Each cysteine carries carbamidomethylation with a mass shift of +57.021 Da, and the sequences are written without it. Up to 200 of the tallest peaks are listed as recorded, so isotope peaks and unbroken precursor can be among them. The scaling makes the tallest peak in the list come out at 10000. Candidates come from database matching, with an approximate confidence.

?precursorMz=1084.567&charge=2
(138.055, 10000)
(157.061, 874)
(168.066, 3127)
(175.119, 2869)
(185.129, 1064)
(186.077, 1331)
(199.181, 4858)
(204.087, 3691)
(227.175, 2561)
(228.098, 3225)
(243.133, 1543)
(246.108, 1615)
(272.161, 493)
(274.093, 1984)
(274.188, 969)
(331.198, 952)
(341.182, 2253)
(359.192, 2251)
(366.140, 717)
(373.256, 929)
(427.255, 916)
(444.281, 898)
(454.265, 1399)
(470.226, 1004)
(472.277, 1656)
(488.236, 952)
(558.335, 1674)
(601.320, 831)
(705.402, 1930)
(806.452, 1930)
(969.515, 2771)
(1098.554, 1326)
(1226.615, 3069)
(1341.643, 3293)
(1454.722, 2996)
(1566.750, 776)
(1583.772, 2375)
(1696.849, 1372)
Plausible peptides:
- LISSALELDQEYTFGQVVR - high
Formula: C97H154N24O32 | Theoretical neutral mass: 2167.1161 Da | Species: Equus caballus | Stretches of unproven order: S3-A5, G15-Q16
Ion assignments: 175.119 is y1+ +R | 274.188 is y2+ +V | 373.256 is y3+ +V | 558.335 is y5+ +GQ | 705.402 is y6+ +F | 806.452 is y7+ +T | 969.515 is y8+ +Y | 1098.554 is y9+ +E | 1226.615 is y10+ +Q | 1341.643 is y11+ +D | 1454.722 is y12+ +L | 1583.772 is y13+ +E | 1696.849 is y14+ +L | 227.175 is b2+ +LI | 472.277 is b5+ +SSA | 1566.750 is y13-NH3+ | 454.265 is b5-H2O+ | 199.181 is a2+ | 444.281 is a5+ | 185.129 is internal AL | 228.098 is internal SSA-H2O | 243.133 is internal LE | 246.108 is internal SSA | 272.161 is internal SAL | 359.192 is internal ISSA | 427.255 is internal ALEL

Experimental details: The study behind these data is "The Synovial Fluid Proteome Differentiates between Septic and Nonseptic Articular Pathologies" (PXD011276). The sample was sourced from Equus caballus. Conditions of this sample: material: synovial fluid; health: osteochondrosis; extract: ProteoMiner low-abundance protein enrichment, on-bead tryptic digest. Protease for the digest: trypsin. Acquisition was done on Q Exactive.